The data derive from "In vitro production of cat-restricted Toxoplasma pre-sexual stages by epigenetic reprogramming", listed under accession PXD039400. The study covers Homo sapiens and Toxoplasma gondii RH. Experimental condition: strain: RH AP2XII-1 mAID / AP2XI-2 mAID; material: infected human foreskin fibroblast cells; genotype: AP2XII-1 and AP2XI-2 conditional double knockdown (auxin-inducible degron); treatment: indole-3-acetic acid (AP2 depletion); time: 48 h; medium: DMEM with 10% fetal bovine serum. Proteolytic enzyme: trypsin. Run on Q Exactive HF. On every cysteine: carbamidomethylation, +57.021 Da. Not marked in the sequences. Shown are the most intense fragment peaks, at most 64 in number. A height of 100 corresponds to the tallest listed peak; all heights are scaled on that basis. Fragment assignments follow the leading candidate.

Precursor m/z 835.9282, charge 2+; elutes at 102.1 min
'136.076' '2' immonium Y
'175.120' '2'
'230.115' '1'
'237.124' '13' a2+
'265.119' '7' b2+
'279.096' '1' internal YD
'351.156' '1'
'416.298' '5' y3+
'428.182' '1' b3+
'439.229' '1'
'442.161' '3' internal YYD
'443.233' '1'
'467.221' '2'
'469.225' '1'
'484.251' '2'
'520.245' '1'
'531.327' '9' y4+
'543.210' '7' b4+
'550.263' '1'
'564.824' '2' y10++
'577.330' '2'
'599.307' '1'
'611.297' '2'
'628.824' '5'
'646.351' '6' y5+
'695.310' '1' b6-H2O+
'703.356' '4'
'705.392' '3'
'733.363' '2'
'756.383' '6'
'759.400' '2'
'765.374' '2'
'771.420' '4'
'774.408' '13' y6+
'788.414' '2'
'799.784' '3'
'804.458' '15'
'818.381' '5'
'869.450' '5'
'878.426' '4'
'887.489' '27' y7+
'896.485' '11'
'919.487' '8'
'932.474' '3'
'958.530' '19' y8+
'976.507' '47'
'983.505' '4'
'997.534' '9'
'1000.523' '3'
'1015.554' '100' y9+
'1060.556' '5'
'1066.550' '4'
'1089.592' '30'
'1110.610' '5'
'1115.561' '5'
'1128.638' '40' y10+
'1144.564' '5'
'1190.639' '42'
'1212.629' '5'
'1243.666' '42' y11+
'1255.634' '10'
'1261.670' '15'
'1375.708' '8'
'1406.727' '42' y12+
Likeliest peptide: TYYDIGALQDDRLK, probability 99%
Modified residues: none
Molecular formula: C74H115N19O25
Calculated monoisotopic mass: 1669.8312 Da
Error: +6.4 ppm
Share of listed intensity explained: 53%
Cleavages seen: 10 of 13
Protein: aconitate hydratase (BN1205_067770, B9Q836)
Position in protein: 175-188
Taxon: Toxoplasma gondii
Order taken from the database: T1-Y2, R12-K14